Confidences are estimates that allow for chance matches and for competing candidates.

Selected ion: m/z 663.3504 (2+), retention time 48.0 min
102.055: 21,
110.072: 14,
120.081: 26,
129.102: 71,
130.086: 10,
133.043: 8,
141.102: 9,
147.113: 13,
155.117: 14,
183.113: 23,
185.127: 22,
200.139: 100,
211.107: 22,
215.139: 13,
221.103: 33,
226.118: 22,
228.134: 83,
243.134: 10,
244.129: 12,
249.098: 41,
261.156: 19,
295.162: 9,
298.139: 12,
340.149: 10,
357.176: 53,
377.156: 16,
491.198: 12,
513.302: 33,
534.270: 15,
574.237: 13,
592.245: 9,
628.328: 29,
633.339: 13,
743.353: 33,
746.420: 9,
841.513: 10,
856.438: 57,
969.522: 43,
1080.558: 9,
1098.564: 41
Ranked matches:
1) NLEILDDTVQR(+10.01): 99%
Molecular formula: C49[13C]6H94N12[15N]4O21
Error: +0.0 ppm
Explained intensity: 57%
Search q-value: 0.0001
Stretches of unproven order: N1-L2, T8-Q10
Fragment assignments: 185.127 is y(1) +R(+10.01), 513.302 is y(4) +TVQ, 628.328 is y(5) +D, 743.353 is y(6) +D, 856.438 is y(7) +L, 969.522 is y(8) +I, 1098.564 is y(9) +E, 228.134 is b(2) +NL, 357.176 is b(3) +E, 1080.558 is y(9)-H2O, 211.107 is b(2)-NH3, 340.149 is b(3)-NH3, 200.139 is a(2), 215.139 is internal-LE-CO, 243.134 is internal-LE, 102.055 is immonium E

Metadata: Taxonomy: Homo sapiens. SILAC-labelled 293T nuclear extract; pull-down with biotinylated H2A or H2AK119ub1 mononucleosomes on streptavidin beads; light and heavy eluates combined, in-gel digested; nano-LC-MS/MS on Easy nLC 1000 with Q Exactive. Conditions of this sample: strain: HEK293T; material: nuclear extract pull-down; extract: mononucleosome pull-down, in-gel digest; bait: H2AK119ub1 mononucleosome and unmodified H2A mononucleosome mixed. The peptides result from digestion with trypsin. Which instrument and fragmentation? Q Exactive and HCD.